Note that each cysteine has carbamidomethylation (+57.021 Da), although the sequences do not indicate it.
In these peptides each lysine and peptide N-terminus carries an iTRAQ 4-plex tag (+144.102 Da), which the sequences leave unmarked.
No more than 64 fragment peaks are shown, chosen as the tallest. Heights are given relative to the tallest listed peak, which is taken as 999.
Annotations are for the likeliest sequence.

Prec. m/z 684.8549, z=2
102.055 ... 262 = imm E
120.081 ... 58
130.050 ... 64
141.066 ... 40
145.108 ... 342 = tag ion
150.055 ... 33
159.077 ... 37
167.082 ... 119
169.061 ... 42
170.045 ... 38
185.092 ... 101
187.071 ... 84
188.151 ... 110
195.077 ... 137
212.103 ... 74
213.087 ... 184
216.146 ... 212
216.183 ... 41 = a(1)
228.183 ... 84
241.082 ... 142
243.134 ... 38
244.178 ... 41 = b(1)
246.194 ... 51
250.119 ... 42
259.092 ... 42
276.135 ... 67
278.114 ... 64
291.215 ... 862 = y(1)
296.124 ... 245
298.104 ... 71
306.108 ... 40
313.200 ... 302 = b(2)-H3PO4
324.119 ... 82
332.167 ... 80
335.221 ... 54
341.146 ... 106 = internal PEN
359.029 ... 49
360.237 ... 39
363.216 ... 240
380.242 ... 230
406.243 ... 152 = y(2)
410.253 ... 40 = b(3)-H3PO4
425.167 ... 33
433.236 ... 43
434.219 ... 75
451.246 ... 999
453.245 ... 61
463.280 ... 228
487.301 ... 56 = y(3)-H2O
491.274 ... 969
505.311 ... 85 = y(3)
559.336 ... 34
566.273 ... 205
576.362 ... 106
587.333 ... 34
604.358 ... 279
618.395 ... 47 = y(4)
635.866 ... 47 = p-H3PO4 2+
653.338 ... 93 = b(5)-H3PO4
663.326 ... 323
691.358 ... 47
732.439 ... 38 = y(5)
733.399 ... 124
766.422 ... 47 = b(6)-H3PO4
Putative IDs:
  VS(+79.97)PENLVDK	almost certain, 99%
PTMs: phosphorylation on S2
Molecular formula: C51[13C]6H98N13[15N]2O21P
Theoretical neutral mass: 1367.6941 Da
Mass error: +0.8 ppm
Protein match: Nuclear receptor corepressor 1 (NCOR1, O75376)
Residues: 2119-2127
Protein's organism: Homo sapiens

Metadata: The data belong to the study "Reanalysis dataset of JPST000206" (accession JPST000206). The sample was sourced from Homo sapiens. The sample: strain: HCT116; material: cells; extract: IMAC phosphopeptide enrichment; itraq mix: metastatic clone (116, 117) and non-metastatic parent clone (114, 115). Proteins were subjected to digestion with trypsin. Instrument: LTQ Orbitrap Velos.